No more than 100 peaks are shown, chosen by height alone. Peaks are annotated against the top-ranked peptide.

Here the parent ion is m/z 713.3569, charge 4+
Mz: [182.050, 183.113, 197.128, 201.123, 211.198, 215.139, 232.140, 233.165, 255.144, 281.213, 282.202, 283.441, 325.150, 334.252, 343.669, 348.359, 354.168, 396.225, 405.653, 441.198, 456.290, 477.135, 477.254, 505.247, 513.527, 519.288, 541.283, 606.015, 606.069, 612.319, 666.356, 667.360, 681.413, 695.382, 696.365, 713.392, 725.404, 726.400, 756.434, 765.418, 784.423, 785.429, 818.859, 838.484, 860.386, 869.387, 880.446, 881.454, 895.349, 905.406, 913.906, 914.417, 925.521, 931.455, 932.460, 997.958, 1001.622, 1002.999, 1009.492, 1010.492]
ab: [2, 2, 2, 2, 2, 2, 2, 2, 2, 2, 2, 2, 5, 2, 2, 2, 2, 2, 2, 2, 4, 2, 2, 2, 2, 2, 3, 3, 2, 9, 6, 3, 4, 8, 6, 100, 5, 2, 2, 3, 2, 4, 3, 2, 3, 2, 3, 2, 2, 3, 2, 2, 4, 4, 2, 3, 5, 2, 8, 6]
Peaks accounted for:
y4 541.283
y5 +A 612.319
y6 +I 725.404
y7 +L 838.484
y8 +S 925.521
b15(2+) 913.906
b13-H2O(2+) 818.859
b14-H2O(2+) 869.387
b17-H2O(2+) 997.958
a2 215.139
Call: ELFEHFEELHDLDTAVSLIAQHTR
Conf.: highly likely
Other contenders: none found
Modified residues: none; Chemical formula: C127H192N34O41; Explained intensity: 13%; Cleavages seen: 6 of 23; From protein: tRNA dimethylallyltransferase (miaA, Q8KDS2); Residues: 250-273

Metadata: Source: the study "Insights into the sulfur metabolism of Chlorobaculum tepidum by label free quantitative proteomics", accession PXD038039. The sample material stems from Chlorobaculum tepidum TLS. Protease for the digest: trypsin. Method used for fragmentation: HCD.